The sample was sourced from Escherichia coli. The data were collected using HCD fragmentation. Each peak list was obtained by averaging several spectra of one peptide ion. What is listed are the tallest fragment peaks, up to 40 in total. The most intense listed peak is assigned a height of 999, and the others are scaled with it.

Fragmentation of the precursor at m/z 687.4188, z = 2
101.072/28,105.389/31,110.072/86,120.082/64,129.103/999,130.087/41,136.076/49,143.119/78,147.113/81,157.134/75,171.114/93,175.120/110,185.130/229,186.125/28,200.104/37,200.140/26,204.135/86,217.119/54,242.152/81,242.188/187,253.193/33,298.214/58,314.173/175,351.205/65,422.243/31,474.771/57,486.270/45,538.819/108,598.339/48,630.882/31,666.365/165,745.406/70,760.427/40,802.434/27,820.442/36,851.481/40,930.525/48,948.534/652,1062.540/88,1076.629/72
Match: LAIKPGKPFAFGK (0.99)
Mods: none
Molecular formula: C68H108N16O14
Share of listed intensity explained: 72%
Cleavages seen: 10 of 12
Ions assigned:
101.072/28 "?",105.389/31 "?",110.072/86 "?",120.082/64 "immonium F",129.103/999 "y1-H2O",130.087/41 "y1-NH3",136.076/49 "?",143.119/78 "?",147.113/81 "y1",157.134/75 "a2",171.114/93 "?",175.120/110 "?",185.130/229 "b2",186.125/28 "y2-H2O",200.104/37 "?",200.140/26 "?",204.135/86 "y2",217.119/54 "?",242.152/81 "?",242.188/187 "int IK",253.193/33 "?",298.214/58 "b3",314.173/175 "?",351.205/65 "y3",422.243/31 "y4",474.771/57 "y9++",486.270/45 "?",538.819/108 "y10++",598.339/48 "int PGKPFA",630.882/31 "y12++",666.365/165 "y6",745.406/70 "?",760.427/40 "?",802.434/27 "?",820.442/36 "?",851.481/40 "y8",930.525/48 "?",948.534/652 "y9",1062.540/88 "?",1076.629/72 "y10"